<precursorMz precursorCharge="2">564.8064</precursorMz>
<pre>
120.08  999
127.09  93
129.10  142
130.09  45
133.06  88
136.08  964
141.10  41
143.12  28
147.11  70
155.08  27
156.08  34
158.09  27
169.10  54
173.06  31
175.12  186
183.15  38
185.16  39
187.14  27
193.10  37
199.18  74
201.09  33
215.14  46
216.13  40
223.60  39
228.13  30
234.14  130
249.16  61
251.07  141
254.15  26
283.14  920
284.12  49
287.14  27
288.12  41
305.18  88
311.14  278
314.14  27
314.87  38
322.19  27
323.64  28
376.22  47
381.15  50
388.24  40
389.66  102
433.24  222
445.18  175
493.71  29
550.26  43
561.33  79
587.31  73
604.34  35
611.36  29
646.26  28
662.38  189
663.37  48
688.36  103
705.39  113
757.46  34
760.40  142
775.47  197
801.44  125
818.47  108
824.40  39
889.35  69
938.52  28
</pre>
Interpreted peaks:
ion	m/z
y1 +K	147.11
y2 +S	234.14
y3 +A	305.18
y4 +A	376.22
y5 +G	433.24
y6 +K[+43.0058]	604.34
y7 +T	705.39
y8 +L	818.47
b2 +FY	311.14
y1-H2O	129.10
y1-NH3	130.09
y2-H2O	216.13
y6-NH3	587.31
y7-NH3	688.36
y8-NH3	801.44
a2	283.14
internal LT-CO	187.14
internal LT	215.14
internal GAAS	287.14
F immonium	120.08
Y immonium	136.08
Sequence: FYLTK[+43.0058]GAASK, 70% or [+43.0058]-FYLTKGAASK, 15%
Too few site-determining ions to place the modification firmly.
Observed mass: 1127.598 Da

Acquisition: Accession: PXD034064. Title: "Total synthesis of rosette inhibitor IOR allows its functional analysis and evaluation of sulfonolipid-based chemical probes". The study examines the function and protein binding partners of the bacterial sulfonolipid IOR-1A, an inhibitor of rosette formation in the choanoflagellate Salpingoeca rosetta. Synthetic photoaffinity IOR probes were applied to live cells or lysates of S. rosetta and of the bacteria Algoriphagus machipongonensis and Echinicola pacifica. After UV crosslinking, probe-bound proteins were enriched and identified by chemical proteomics. Digested with trypsin.